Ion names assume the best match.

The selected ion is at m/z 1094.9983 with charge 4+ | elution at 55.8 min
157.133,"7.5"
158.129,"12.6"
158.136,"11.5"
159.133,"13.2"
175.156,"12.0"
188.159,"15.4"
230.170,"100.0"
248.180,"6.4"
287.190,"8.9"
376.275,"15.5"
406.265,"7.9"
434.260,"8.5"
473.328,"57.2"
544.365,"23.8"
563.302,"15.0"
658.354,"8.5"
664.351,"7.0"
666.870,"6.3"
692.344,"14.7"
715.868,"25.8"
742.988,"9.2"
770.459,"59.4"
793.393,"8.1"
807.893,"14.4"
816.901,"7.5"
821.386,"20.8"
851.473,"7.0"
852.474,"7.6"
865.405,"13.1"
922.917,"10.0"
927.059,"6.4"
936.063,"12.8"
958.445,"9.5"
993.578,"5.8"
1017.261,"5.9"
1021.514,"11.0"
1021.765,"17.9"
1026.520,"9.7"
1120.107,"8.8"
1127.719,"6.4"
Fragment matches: whole tag = 230.170 | b1 = 287.190 | y1 = 376.275 | a2 = 406.265 | b2 = 434.260 | y2 = 473.328 | y3 = 544.365 | b3 = 563.302 | b7 2+ = 658.354 | a4 = 664.351 | b4 = 692.344 | b8 2+ = 715.868 | y7 2+ = 742.988 | y5 = 770.459 | a5 = 793.393 | b10-H3PO4 2+ = 807.893 | b5 = 821.386 | b11-H3PO4 2+ = 865.405 | b12-H3PO4 2+ = 922.917 | y10-H2O 2+ = 927.059 | y10 2+ = 936.063 | b6 = 958.445 | y11 2+ = 993.578 | y6 = 1127.719
Proposed peptide: (+229.16)-GFEEEHK(+229.16)DS(+79.97)DDDS(+79.97)S(+79.97)DDEQEK(+229.16)K(+229.16)PEAPK(+229.16)
Conf.: probable, 95%
Other candidates: none in contention
Mods: a TMT 6/10/11-plex tag on the N-terminus, a TMT 6/10/11-plex tag on K7, phosphorylation on S9, phosphorylation on S13, phosphorylation on S14, a TMT 6/10/11-plex tag on K20, a TMT 6/10/11-plex tag on K21 and a TMT 6/10/11-plex tag on K26; Monoisotopic mass: 4375.9674 Da; Error: -0.8 ppm; Intensity explained: 75%; Bond coverage: 16 of 25; Source protein: Splicing factor 3B subunit 2 (SF3B2, Q13435); Stretches of unproven order: S9-D15, E17-E19, P22-E23

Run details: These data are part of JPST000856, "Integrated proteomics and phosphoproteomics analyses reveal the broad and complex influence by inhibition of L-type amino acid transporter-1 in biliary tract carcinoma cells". The sample originates from Homo sapiens. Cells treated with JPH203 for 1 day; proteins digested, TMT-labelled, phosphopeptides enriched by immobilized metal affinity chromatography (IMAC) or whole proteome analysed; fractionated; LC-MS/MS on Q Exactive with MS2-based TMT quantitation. Recorded for this sample: strain: KKU-100; material: biliary tract cancer cells; extract: IMAC phosphopeptide enrichment. Proteolysis was carried out with trypsin. Analysis was carried out on Q Exactive.